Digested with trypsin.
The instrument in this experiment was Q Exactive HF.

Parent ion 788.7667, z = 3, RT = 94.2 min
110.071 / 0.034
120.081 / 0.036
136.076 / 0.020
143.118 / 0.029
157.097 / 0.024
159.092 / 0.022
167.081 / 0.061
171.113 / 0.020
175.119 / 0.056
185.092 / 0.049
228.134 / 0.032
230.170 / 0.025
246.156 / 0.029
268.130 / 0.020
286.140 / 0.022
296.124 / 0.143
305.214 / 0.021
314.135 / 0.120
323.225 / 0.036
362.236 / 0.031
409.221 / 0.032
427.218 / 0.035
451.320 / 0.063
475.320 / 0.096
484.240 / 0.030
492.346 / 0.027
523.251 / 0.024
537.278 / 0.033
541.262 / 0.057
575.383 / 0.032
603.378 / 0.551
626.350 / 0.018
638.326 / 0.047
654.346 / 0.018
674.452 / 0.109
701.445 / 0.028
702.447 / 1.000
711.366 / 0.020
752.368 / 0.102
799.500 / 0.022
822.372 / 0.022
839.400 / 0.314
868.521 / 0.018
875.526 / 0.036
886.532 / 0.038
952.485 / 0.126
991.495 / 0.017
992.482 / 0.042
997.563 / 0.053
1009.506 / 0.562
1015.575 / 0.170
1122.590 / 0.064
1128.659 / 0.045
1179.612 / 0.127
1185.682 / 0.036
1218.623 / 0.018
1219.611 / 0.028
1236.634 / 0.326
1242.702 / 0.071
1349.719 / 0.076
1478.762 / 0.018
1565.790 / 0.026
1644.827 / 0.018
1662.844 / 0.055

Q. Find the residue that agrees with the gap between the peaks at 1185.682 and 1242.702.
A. For a gap of 57.020, the match is glycine (G), with residue mass 57.021.

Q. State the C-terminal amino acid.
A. Arginine, symbol R.

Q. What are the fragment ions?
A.
175.119,y1
246.156,y2
409.221,y3
537.278,y4
638.326,y5
752.368,y6
839.400,y7
952.485,y8
1009.506,y9
1122.590,y10
1179.612,y11
1236.634,y12
1349.719,y13
1478.762,y14
1565.790,y15
1662.844,y16
362.236,b1
475.320,b2
603.378,b3
702.447,b4
799.500,b5
886.532,b6
1015.575,b7
1128.659,b8
1185.682,b9
1242.702,b10
822.372,y7-NH3
991.495,y9-H2O
992.482,y9-NH3
1218.623,y12-H2O
1219.611,y12-NH3
1644.827,y16-H2O
868.521,b6-H2O
997.563,b7-H2O
575.383,a3
674.452,a4
143.118,int LG-CO
157.097,int PS-CO
167.081,int PS-H2O
171.113,int LG
185.092,int PS
228.134,int QV
296.124,int PSE-H2O
314.135,int PSE
427.218,int PSEL
484.240,int PSELG
541.262,int PSELGG
136.076,imm(Y)
305.214,intact tag

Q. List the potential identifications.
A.
1) [+304.2071]-GLQVPSELGGLGLSNTQYAR	0.99